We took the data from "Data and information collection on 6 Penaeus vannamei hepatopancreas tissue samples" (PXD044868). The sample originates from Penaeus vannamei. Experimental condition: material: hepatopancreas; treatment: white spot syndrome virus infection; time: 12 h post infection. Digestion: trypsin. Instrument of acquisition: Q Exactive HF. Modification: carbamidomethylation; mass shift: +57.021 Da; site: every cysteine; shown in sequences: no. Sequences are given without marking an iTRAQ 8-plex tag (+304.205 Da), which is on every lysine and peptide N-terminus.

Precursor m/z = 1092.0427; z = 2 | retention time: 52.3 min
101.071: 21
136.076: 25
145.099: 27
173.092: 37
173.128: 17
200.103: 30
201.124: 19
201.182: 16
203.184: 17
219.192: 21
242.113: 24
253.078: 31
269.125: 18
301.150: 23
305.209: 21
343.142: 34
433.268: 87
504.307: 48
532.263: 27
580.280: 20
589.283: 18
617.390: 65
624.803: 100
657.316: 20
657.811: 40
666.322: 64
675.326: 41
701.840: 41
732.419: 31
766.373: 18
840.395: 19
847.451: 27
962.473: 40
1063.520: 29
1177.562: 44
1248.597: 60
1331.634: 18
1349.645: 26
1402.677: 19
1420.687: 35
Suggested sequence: QAIDDDTNATAQMTASLL [near certain]
PTMs: only the fixed ones
Formula: C83[13C]7H151N24[15N]O35S
Theoretical neutral mass: 2182.0730 Da
Precursor mass error: -1.0 ppm
Explained intensity: 53%
Bond coverage: 11 of 17
Taxon: Penaeus vannamei
Measured neutral mass: 2182.071 Da
Order not shown by the fragments: Q12-L18
Marked peaks: 433.268 = b1 +Q, 504.307 = b2 +A, 617.390 = b3 +I, 732.419 = b4 +D, 847.451 = b5 +D, 962.473 = b6 +D, 1063.520 = b7 +T, 1177.562 = b8 +N, 1248.597 = b9 +A, 1349.645 = b10 +T, 1420.687 = b11 +A, 1331.634 = b10-H2O, 1402.677 = b11-H2O, 145.099 = internal AT-CO, 173.092 = internal AT, 173.128 = internal SL-CO, 200.103 = internal AQ, 201.124 = internal SL, 301.150 = internal TAQ, 101.071 = Q immonium